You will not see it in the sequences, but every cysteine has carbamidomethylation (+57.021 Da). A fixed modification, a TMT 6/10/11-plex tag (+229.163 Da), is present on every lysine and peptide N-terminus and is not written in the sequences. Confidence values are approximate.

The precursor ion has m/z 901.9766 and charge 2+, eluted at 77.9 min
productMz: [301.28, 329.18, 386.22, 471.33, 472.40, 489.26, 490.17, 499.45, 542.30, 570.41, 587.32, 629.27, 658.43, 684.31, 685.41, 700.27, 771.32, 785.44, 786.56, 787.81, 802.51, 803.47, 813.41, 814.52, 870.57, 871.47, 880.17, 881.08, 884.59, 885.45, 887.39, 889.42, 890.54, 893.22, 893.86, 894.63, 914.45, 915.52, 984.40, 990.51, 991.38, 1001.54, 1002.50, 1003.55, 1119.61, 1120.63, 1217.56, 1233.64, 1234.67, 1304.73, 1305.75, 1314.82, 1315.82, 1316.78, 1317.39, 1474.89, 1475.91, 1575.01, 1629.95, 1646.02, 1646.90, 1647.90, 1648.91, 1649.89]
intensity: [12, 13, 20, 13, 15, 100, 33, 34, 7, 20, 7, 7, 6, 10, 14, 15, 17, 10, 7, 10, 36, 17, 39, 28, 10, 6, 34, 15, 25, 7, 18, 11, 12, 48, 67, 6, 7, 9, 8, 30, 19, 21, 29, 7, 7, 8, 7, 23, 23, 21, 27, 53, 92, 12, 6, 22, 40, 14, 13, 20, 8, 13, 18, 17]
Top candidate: VGLANETSPTDSNLR
Est. probability: 0.99
Alternative assignments: none in contention
Elemental formula: C72[13C]4H128N21[15N]O28
Calculated mass: 1801.9373 Da
Bond coverage: 9 of 14
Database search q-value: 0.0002
Protein's organism: Paratrimastix pyriformis
Neutral mass: 1801.939 Da
Residues whose order the peaks leave open: P9-D11, S12-R15
Peak assignments:
489.26	y4
893.86	parent-NH3++
1314.82	b11
893.22	parent-H2O++
813.41	b6
802.51	y7
499.45	b3
490.17	y4 isotope
990.51	y9
1233.64	y11
1474.89	y14
1304.73	y12
1001.54	b8
570.41	b4
386.22	b2
991.38	y9 isotope
803.47	y7 isotope
472.40	y4-NH3
471.33	a3 or y4-H2O
329.18	b1
301.28	a1
889.42	y8
684.31	b5
785.44	a6 or y7-NH3
984.40	b8-NH3
587.32	y5-NH3
914.45	b7
542.30	a4
1119.61	y10

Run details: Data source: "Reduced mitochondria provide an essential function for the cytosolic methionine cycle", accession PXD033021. Sample species: Paratrimastix pyriformis. Proteins were digested with trypsin. MS/MS on Orbitrap Fusion, fragmentation by CID. Low-resolution MS/MS; allow 0.5 m/z on fragment masses.